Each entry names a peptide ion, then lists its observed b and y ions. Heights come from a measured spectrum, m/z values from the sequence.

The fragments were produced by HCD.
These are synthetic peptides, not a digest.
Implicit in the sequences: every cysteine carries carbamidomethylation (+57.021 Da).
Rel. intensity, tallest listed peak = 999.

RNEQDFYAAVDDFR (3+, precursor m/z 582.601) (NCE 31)
Masse 175.119 Int. 999 <y1+>
Masse 219.111 Int. 146 <y3++>
Masse 264.630 Int. 63 <b4++>
Masse 322.143 Int. 54 <b5++>
Masse 322.187 Int. 782 <y2+>
Masse 437.214 Int. 165 <y3+>
Masse 512.728 Int. 131 <b8++>
Masse 528.253 Int. 154 <b4+>
Masse 552.241 Int. 347 <y4+>
Masse 597.781 Int. 27 <b10++>
Masse 643.279 Int. 823 <b5+>
Masse 651.310 Int. 505 <y5+>
Masse 722.347 Int. 639 <y6+>
Masse 790.348 Int. 711 <b6+>
Masse 793.384 Int. 898 <y7+>
Masse 795.347 Int. 36 <y13++>
Masse 953.411 Int. 178 <b7+>
Masse 956.447 Int. 183 <y8+>
Masse 1024.448 Int. 56 <b8+>
Masse 1095.485 Int. 162 <b9+>

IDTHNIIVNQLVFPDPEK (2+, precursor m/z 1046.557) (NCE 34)
Masse 147.113 Int. 178 <y1+>
Masse 276.155 Int. 59 <y2+>
Masse 373.208 Int. 999 <y3+>
Masse 467.225 Int. 118 <b4+>
Masse 488.235 Int. 67 <y4+>
Masse 574.807 Int. 49 <b10++>
Masse 581.268 Int. 519 <b5+>
Masse 585.288 Int. 600 <y5+>
Masse 694.352 Int. 383 <b6+>
Masse 732.356 Int. 483 <y6+>
Masse 807.436 Int. 208 <b7+>
Masse 831.425 Int. 102 <y7+>
Masse 906.504 Int. 132 <b8+>
Masse 944.509 Int. 83 <y8+>
Masse 1020.547 Int. 33 <b9+>
Masse 1072.567 Int. 36 <y9+>
Masse 1148.606 Int. 99 <b10+>
Masse 1186.610 Int. 120 <y10+>
Masse 1261.690 Int. 75 <b11+>
Masse 1285.679 Int. 166 <y11+>
Masse 1360.758 Int. 48 <b12+>
Masse 1398.763 Int. 182 <y12+>
Masse 1511.847 Int. 82 <y13+>
Masse 1625.890 Int. 76 <y14+>

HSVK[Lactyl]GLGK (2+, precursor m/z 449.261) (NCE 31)
Masse 147.113 Int. 974 <y1+>
Masse 204.134 Int. 140 <y2+>
Masse 225.098 Int. 999 <b2+>
Masse 291.156 Int. 171 <b5++>
Masse 317.218 Int. 100 <y3+>
Masse 324.167 Int. 75 <b3+>
Masse 374.240 Int. 108 <y4+>
Masse 376.208 Int. 154 <b7++>
Masse 524.283 Int. 73 <b4+>
Masse 574.356 Int. 122 <y5+>
Masse 581.304 Int. 251 <b5+>
Masse 673.424 Int. 197 <y6+>
Masse 694.388 Int. 175 <b6+>
Masse 751.410 Int. 113 <b7+>
Masse 760.456 Int. 256 <y7+>

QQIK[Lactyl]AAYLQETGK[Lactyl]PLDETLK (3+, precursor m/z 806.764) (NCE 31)
Masse 147.113 Int. 236 <y1+>
Masse 257.124 Int. 86 <b2+>
Masse 260.197 Int. 64 <y2+>
Masse 285.666 Int. 19 <b4++>
Masse 321.184 Int. 51 <b5++>
Masse 356.703 Int. 63 <b6++>
Masse 361.245 Int. 95 <y3+>
Masse 370.208 Int. 123 <b3+>
Masse 408.229 Int. 76 <y7++>
Masse 438.235 Int. 84 <b7++>
Masse 490.287 Int. 77 <y4+>
Masse 494.777 Int. 39 <b8++>
Masse 508.287 Int. 26 <y8++>
Masse 570.325 Int. 32 <b4+>
Masse 605.314 Int. 128 <y5+>
Masse 641.362 Int. 102 <b5+>
Masse 712.399 Int. 224 <b6+>
Masse 718.398 Int. 110 <y6+>
Masse 815.451 Int. 999 <y7+>
Masse 875.462 Int. 316 <b7+>
Masse 907.488 Int. 21 <b15++>
Masse 988.546 Int. 80 <b8+>
Masse 1015.567 Int. 107 <y8+>
Masse 1025.041 Int. 10 <y17++>
Masse 1072.589 Int. 344 <y9+>
Masse 1081.583 Int. 12 <y18++>
Masse 1116.605 Int. 14 <b9+>
Masse 1173.636 Int. 148 <y10+>
Masse 1245.647 Int. 19 <b10+>
Masse 1302.679 Int. 78 <y11+>
Masse 1346.695 Int. 13 <b11+>
Masse 1403.717 Int. 24 <b12+>
Masse 1430.737 Int. 4 <y12+>
Masse 1543.821 Int. 5 <y13+>
Masse 1603.833 Int. 4 <b13+>
Masse 1777.922 Int. 4 <y15+>

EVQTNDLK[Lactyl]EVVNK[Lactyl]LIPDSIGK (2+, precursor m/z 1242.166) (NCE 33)
Masse 147.113 Int. 66 <y1+>
Masse 204.134 Int. 125 <y2+>
Masse 229.118 Int. 43 <b2+>
Masse 317.218 Int. 31 <y3+>
Masse 357.177 Int. 69 <b3+>
Masse 404.250 Int. 113 <y4+>
Masse 519.277 Int. 43 <y5+>
Masse 616.330 Int. 999 <y6+>
Masse 729.414 Int. 190 <y7+>
Masse 1000.495 Int. 37 <b8+>
Masse 1156.657 Int. 66 <y10+>
Masse 1228.606 Int. 39 <b10+>
Masse 1255.726 Int. 68 <y11+>
Masse 1441.717 Int. 67 <b12+>
Masse 1483.837 Int. 60 <y13+>
Masse 1683.953 Int. 35 <y14+>

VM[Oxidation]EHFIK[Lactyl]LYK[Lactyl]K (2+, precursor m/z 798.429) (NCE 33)
Masse 147.113 Int. 405 <y1+>
Masse 247.111 Int. 172 <b2+>
Masse 347.229 Int. 999 <y2+>
Masse 376.154 Int. 50 <b3+>
Masse 487.244 Int. 158 <b7++>
Masse 510.292 Int. 516 <y3+>
Masse 513.213 Int. 225 <b4+>
Masse 610.856 Int. 399 <y8++>
Masse 623.376 Int. 356 <y4+>
Masse 660.281 Int. 326 <b5+>
Masse 675.377 Int. 132 <y9++>
Masse 748.895 Int. 217 <y10++>
Masse 773.365 Int. 342 <b6+>
Masse 823.492 Int. 481 <y5+>
Masse 936.576 Int. 515 <y6+>
Masse 973.481 Int. 531 <b7+>
Masse 1083.645 Int. 652 <y7+>
Masse 1086.565 Int. 583 <b8+>
Masse 1220.704 Int. 352 <y8+>
Masse 1249.629 Int. 359 <b9+>
Masse 1349.746 Int. 258 <y9+>
Masse 1449.745 Int. 43 <b10+>

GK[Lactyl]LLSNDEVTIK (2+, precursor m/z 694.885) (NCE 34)
Masse 147.113 Int. 170 <y1+>
Masse 258.145 Int. 999 <b2+>
Masse 260.197 Int. 57 <y2+>
Masse 361.245 Int. 179 <y3+>
Masse 371.229 Int. 349 <b3+>
Masse 460.313 Int. 67 <y4+>
Masse 589.356 Int. 75 <y5+>
Masse 704.383 Int. 40 <y6+>
Masse 818.425 Int. 84 <y7+>
Masse 905.457 Int. 373 <y8+>
Masse 1018.542 Int. 332 <y9+>
Masse 1131.626 Int. 261 <y10+>

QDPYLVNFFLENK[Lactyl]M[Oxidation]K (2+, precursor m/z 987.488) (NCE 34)
Masse 147.113 Int. 163 <y1+>
Masse 494.264 Int. 359 <y3+>
Masse 865.945 Int. 999 <y13++>
Masse 1124.541 Int. 719 <b9+>
Masse 1237.625 Int. 805 <b10+>
Masse 1366.668 Int. 535 <b11+>
Masse 1633.829 Int. 203 <y12+>
Masse 1730.882 Int. 113 <y13+>

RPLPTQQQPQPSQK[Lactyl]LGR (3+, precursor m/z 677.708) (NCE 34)
Masse 173.116 Int. 17 <y3++>
Masse 175.119 Int. 123 <y1+>
Masse 232.140 Int. 41 <y2+>
Masse 232.653 Int. 11 <b4++>
Masse 254.161 Int. 121 <b2+>
Masse 345.224 Int. 39 <y3+>
Masse 347.206 Int. 16 <b6++>
Masse 367.245 Int. 209 <b3+>
Masse 411.235 Int. 56 <b7++>
Masse 429.246 Int. 120 <y7++>
Masse 464.298 Int. 14 <b4+>
Masse 475.264 Int. 95 <b8++>
Masse 541.801 Int. 56 <y9++>
Masse 565.346 Int. 97 <b5+>
Masse 673.399 Int. 33 <y5+>
Masse 693.404 Int. 218 <b6+>
Masse 760.431 Int. 74 <y6+>
Masse 821.463 Int. 185 <b7+>
Masse 857.484 Int. 999 <y7+>
Masse 949.521 Int. 386 <b8+>
Masse 985.543 Int. 46 <y8+>
Masse 1082.595 Int. 595 <y9+>
Masse 1174.633 Int. 40 <b10+>
Masse 1210.654 Int. 16 <y10+>

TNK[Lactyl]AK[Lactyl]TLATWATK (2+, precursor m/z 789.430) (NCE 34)
Masse 147.113 Int. 164 <y1+>
Masse 216.098 Int. 221 <b2+>
Masse 248.160 Int. 371 <y2+>
Masse 319.198 Int. 310 <y3+>
Masse 416.214 Int. 999 <b3+>
Masse 487.251 Int. 152 <b4+>
Masse 505.277 Int. 355 <y4+>
Masse 606.325 Int. 445 <y5+>
Masse 677.362 Int. 401 <y6+>
Masse 681.885 Int. 44 <y11++>
Masse 687.367 Int. 591 <b5+>
Masse 790.446 Int. 324 <y7+>
Masse 891.493 Int. 941 <y8+>
Masse 972.536 Int. 35 <b8+>
Masse 1073.584 Int. 135 <b9+>
Masse 1091.609 Int. 818 <y9+>
Masse 1162.647 Int. 914 <y10+>
Masse 1362.763 Int. 171 <y11+>

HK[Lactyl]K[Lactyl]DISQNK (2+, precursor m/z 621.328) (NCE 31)
Masse 147.113 Int. 551 <y1+>
Masse 261.156 Int. 999 <y2+>
Masse 327.166 Int. 156 <b4++>
Masse 338.182 Int. 890 <b2+>
Masse 389.214 Int. 106 <y3+>
Masse 427.224 Int. 489 <b6++>
Masse 476.246 Int. 308 <y4+>
Masse 538.298 Int. 235 <b3+>
Masse 548.275 Int. 57 <b8++>
Masse 552.798 Int. 103 <y8++>
Masse 589.330 Int. 378 <y5+>
Masse 653.325 Int. 712 <b4+>
Masse 704.357 Int. 172 <y6+>
Masse 766.409 Int. 865 <b5+>
Masse 853.441 Int. 248 <b6+>
Masse 904.473 Int. 583 <y7+>
Masse 981.500 Int. 190 <b7+>
Masse 1095.543 Int. 78 <b8+>
Masse 1104.589 Int. 160 <y8+>